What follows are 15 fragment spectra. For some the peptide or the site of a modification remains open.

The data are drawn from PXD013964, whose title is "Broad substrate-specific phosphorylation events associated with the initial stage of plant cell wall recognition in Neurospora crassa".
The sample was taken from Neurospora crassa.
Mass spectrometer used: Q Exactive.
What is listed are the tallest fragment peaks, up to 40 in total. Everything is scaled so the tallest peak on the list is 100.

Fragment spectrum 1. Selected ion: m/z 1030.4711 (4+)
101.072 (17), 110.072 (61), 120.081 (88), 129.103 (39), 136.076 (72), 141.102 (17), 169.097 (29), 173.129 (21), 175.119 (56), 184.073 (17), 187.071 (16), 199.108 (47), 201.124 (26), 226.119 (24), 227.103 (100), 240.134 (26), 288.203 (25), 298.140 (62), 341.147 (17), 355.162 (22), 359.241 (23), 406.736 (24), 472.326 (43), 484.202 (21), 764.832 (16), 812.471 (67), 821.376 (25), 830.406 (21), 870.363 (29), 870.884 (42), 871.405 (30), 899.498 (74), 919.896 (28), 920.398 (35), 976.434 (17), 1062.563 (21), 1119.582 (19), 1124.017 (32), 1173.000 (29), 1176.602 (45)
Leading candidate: no confident match

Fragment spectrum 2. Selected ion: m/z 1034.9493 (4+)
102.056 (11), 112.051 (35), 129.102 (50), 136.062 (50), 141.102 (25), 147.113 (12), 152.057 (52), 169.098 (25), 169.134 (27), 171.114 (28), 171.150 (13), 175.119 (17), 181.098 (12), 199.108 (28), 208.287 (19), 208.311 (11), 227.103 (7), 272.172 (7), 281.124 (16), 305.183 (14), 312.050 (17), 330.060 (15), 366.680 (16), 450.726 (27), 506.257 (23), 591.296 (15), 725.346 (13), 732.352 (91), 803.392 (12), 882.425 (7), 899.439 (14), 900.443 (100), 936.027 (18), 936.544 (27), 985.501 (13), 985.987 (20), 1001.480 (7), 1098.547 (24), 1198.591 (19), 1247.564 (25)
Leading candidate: no confident match

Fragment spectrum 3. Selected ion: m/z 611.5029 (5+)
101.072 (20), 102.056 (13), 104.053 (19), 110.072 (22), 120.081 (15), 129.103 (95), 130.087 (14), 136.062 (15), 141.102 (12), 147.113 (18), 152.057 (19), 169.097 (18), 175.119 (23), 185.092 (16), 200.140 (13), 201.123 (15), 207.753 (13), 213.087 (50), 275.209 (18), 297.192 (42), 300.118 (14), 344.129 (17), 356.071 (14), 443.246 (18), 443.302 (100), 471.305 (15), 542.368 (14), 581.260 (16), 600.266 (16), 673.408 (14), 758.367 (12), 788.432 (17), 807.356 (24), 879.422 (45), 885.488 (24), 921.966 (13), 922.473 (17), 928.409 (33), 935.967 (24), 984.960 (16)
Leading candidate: TRS[Phospho]HSEDQPREPIQGGLLSPDMVPAKK
Confidence: 0.50
Alternative assignments: TRSHS[Phospho]EDQPREPIQGGLLSPDMVPAKK, probability 0.35; T[Phospho]RSHSEDQPREPIQGGLLSPDMVPAKK, probability 0.15
Localization is not certain.
Ions assigned (best match): immonium Q at 101.072, immonium E at 102.056, immonium M at 104.053, immonium H at 110.072, y1-H2O at 129.103, y1-NH3 at 130.087, internal-PA-CO at 141.102, y1 at 147.113, internal-PA at 169.097, internal-SP at 185.092, internal-AK at 200.140, internal-LS at 201.123, internal-PD at 213.087, y2 at 275.209, internal-PAK at 297.192, internal-SPD at 300.118, internal-PDM at 344.129, y8++ at 443.246, y4 at 443.302, y5 at 542.368, b14+++ at 581.260, b15+++ at 600.266, y6 at 673.408, b13-H3PO4++ at 758.367, y7 at 788.432, b13++ at 807.356, b16-H3PO4++ at 879.422, y8 at 885.488, b16++ at 928.409, b17-H3PO4++ at 935.967, b17++ at 984.960

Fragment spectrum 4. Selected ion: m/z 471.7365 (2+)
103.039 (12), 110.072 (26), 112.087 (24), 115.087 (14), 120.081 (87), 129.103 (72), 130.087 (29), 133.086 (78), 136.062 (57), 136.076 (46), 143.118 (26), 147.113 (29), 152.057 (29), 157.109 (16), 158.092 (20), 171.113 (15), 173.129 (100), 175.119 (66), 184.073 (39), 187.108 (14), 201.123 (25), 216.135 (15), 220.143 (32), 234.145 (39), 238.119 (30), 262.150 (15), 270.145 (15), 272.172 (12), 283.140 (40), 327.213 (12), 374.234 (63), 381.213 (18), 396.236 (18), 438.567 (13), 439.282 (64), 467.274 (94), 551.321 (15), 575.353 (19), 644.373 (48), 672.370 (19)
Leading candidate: ISS[Phospho]ISLSR
Confidence: 0.95
Ions assigned: immonium R-NH3 at 112.087, y1-H2O at 157.109, y1-NH3 at 158.092, a2 at 173.129, y1 at 175.119, b2 at 201.123, y2 at 262.150, b3-H3PO4 at 270.145, y5 at 575.353, y6-H3PO4 at 644.373

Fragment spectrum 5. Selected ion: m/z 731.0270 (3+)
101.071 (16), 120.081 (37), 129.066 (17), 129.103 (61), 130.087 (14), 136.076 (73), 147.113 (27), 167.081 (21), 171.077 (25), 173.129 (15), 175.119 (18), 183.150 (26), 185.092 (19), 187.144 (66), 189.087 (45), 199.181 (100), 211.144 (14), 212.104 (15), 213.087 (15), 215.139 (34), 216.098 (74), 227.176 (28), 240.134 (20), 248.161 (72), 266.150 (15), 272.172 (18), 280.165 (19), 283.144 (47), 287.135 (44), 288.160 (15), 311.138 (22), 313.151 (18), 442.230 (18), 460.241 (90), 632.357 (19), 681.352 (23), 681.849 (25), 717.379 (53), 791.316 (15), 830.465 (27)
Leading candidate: no reliable match

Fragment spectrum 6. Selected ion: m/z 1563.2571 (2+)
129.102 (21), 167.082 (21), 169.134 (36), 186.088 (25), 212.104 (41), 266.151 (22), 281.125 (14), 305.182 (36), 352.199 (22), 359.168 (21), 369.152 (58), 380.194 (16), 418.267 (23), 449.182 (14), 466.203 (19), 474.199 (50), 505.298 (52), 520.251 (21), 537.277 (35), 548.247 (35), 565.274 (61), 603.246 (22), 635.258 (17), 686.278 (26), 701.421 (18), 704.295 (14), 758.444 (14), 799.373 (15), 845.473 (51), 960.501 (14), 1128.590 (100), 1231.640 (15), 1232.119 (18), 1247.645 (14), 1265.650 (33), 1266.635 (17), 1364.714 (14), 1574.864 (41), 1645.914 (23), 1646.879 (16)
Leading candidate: NANS[Phospho]PVPNFDETIAPIVHPADSGPVSIGTK at M+1
Confidence: 0.98
Ions assigned: y1-H2O at 129.102, b2 at 186.088, internal-PN at 212.104, y3 at 305.182, internal-PNF at 359.168, b4-H3PO4 at 369.152, y4 at 418.267, b5-H3PO4 at 466.203, internal-PNFD at 474.199, y5 at 505.298, b6-H3PO4 at 565.274, internal-PNFDE at 603.246, y7 at 701.421, internal-PNFDET at 704.295, y8 at 758.444, y9 at 845.473, y10 at 960.501, y12 at 1128.590, y24++ at 1231.640, y13-H2O at 1247.645, y13 at 1265.650, y13 M+1 at 1266.635, y14 at 1364.714, y16 at 1574.864

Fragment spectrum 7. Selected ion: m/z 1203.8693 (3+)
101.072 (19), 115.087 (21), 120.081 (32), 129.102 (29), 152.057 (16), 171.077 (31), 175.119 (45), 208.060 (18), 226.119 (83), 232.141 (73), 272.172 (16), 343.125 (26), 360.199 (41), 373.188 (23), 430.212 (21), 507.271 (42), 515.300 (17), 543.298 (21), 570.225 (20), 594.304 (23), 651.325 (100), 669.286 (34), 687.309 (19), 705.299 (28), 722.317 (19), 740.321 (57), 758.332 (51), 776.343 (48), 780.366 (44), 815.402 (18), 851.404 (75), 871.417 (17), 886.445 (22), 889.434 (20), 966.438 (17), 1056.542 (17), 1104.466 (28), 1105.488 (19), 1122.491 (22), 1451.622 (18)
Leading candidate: no confident match

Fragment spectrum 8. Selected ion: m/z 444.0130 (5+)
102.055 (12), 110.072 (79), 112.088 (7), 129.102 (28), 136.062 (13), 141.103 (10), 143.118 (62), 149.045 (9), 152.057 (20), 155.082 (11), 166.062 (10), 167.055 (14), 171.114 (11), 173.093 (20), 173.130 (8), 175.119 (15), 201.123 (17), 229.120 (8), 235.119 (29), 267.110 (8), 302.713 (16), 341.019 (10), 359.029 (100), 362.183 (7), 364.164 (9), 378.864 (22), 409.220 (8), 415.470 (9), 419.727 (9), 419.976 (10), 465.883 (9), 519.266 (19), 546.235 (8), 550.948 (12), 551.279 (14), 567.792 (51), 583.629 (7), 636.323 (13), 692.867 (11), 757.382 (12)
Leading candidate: no peptide assigned

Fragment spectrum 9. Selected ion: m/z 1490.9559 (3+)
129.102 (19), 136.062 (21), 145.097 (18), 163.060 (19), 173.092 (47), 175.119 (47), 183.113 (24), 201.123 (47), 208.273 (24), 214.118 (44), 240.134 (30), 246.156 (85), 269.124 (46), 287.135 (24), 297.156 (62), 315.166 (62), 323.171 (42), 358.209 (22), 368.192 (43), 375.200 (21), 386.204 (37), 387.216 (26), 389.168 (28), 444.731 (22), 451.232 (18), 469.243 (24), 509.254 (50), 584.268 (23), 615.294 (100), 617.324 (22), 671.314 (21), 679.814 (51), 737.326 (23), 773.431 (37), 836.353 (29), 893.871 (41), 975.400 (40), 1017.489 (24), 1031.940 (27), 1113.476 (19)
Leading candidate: none found

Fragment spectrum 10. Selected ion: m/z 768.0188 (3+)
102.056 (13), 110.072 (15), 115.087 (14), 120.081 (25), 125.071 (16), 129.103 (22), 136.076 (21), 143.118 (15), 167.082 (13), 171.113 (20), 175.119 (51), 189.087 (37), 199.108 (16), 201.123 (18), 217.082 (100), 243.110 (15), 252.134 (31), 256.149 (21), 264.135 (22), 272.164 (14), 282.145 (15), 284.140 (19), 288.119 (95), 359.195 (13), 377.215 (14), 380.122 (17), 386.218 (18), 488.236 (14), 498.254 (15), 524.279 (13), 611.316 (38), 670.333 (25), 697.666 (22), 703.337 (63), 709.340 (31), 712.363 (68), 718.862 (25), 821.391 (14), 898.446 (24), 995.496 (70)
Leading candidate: SEAVTPTTPAS[Phospho]ANPWTSFTTR
Confidence: 0.65
Alternative assignments: SEAVTPTT[Phospho]PASANPWTSFTTR, probability 0.25; SEAVTPT[Phospho]TPASANPWTSFTTR, probability 0.05
Localization is not certain.
Ions assigned (best match): immonium E at 102.056, immonium F at 120.081, internal-AV-CO at 143.118, internal-AV at 171.113, y1 at 175.119, a2 at 189.087, internal-TP at 199.108, internal-VT at 201.123, b2 at 217.082, internal-PW-CO at 256.149, internal-AVT at 272.164, internal-PW at 284.140, b3 at 288.119, y3 at 377.215, b5 at 488.236, y8++ at 498.254, y4 at 524.279, y5 at 611.316, y6 at 712.363, y7 at 898.446, y8 at 995.496

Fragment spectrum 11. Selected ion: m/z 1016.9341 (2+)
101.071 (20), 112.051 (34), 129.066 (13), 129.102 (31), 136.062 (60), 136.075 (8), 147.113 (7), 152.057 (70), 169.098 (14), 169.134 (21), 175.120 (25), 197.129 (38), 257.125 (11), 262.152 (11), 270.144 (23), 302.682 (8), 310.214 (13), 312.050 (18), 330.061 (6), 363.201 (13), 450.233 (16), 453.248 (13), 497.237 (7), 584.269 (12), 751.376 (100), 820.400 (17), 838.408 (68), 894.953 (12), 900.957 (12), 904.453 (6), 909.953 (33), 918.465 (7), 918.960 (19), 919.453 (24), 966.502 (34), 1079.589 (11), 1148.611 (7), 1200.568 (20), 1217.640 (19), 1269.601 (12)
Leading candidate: SS[Phospho]LTSGSSS[Phospho]IKSPGFSTSR
Confidence: 0.20
Alternative assignments: S[Phospho]SLTSGSSS[Phospho]IKSPGFSTSR, probability 0.15; SSLTS[Phospho]GSSS[Phospho]IKSPGFSTSR, probability 0.10; SSLT[Phospho]SGSSS[Phospho]IKSPGFSTSR, probability 0.10
Localization is not certain.
Ions assigned (best match): y1 at 175.120, y2 at 262.152, b3-H3PO4 at 270.144, y3 at 363.201, y4 at 450.233, y7 at 751.376, y8-H2O at 820.400, y8 at 838.408, y9 at 966.502, y10 at 1079.589, y11-H3PO4 at 1148.611

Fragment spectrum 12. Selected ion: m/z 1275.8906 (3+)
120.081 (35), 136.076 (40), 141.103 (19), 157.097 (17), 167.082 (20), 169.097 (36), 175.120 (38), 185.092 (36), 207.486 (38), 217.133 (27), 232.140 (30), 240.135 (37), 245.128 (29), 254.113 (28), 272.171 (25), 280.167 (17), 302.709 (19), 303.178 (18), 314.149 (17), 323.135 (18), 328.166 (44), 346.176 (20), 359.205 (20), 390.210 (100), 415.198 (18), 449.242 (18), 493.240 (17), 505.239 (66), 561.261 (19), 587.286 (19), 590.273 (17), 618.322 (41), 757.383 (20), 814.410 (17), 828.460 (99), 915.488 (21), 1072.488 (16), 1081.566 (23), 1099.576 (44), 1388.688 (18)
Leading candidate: unassigned

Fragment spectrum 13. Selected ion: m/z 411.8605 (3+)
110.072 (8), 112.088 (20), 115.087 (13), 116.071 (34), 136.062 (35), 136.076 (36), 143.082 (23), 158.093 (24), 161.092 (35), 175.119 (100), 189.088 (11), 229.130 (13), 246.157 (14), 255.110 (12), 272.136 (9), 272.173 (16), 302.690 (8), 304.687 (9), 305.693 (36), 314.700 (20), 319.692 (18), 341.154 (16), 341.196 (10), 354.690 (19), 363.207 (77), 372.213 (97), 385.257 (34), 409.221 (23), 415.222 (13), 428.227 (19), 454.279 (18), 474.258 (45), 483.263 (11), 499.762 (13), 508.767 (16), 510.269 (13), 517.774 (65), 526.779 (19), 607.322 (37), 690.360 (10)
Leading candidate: TSTRT[Phospho]PTYAR
Confidence: 0.60
Alternative assignments: TST[Phospho]RTPTYAR, probability 0.35
Localization is not certain.
Ions assigned (best match): immonium R-NH3 at 112.088, immonium Y at 136.076, y1-NH3 at 158.093, a2 at 161.092, y1 at 175.119, b2 at 189.088, y2-NH3 at 229.130, y2 at 246.157, y3 at 409.221, b4-H2O at 428.227, y8-H3PO4++ at 474.258, y4 at 510.269, y9-H3PO4++ at 517.774, y5 at 607.322, y6-H3PO4 at 690.360

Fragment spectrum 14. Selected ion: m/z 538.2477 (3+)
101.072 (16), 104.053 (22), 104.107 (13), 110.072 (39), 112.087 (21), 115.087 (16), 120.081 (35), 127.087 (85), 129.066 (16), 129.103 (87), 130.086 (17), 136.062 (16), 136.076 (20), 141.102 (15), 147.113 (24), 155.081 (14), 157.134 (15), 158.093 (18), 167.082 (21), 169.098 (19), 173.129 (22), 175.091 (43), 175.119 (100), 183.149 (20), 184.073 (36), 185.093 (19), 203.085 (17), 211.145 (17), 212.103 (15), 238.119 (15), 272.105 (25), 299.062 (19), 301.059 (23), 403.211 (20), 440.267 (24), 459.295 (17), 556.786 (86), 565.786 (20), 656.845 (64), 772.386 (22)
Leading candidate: unidentified

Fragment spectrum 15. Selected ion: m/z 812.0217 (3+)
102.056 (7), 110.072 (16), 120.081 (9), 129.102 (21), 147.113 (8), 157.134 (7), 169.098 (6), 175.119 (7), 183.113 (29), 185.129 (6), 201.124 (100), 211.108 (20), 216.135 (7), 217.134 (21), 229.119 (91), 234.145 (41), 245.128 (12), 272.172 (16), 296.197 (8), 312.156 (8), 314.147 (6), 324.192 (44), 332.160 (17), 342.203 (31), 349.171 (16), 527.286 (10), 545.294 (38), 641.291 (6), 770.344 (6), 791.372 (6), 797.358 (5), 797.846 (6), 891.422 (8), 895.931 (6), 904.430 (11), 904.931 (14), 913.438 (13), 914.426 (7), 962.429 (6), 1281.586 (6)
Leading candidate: no reliable match